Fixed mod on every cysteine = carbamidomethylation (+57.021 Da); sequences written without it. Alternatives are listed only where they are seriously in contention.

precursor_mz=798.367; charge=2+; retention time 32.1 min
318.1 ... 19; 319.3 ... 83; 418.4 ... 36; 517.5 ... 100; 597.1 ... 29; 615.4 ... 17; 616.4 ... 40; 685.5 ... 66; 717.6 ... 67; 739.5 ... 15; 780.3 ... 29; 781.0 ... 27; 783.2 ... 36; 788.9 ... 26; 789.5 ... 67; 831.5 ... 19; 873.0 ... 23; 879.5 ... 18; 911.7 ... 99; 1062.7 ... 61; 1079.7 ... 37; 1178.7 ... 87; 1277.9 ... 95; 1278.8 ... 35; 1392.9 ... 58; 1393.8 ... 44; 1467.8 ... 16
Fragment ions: [(319.3, "y_3 +DGK"), (418.4, "y_4 +V"), (517.5, "y_5 +V"), (616.4, "y_6 +V"), (717.6, "y_7 +T"), (911.7, "y_9 +GH"), (1079.7, "y_11 +N(-nh3)A"), (685.5, "b_7"), (879.5, "b_9 +GH"), (1178.7, "b_12 +TVV"), (1277.9, "b_13 +V"), (1392.9, "b_14 +D"), (318.1, "a_3"), (789.5, "precursor-H2O^2+"), (1278.8, "b_13 iso1"), (1393.8, "b_14 iso1")]
Putative IDs:
#1 CQGGNN(-nh3)AGHTVVVDGK (35%)
#2 CQ(-nh3)GGNNAGHTVVVDGK (20%)
#3 CQGGN(-nh3)NAGHTVVVDGK (15%)
#4 something else (30%)
Same sequence; the site is what is uncertain.
Precursor neutral mass: 1594.719 Da

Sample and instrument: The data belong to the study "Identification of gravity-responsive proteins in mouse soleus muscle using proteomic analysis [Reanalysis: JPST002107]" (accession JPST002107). Sample species: Mus musculus. Conditions of this sample: strain: C57BL/6J; material: soleus muscle; treatment: spaceflight. The enzyme used for digestion was trypsin. Acquired on LTQ Orbitrap Elite. Fragments were measured at unit resolution, so match them within 0.5 m/z.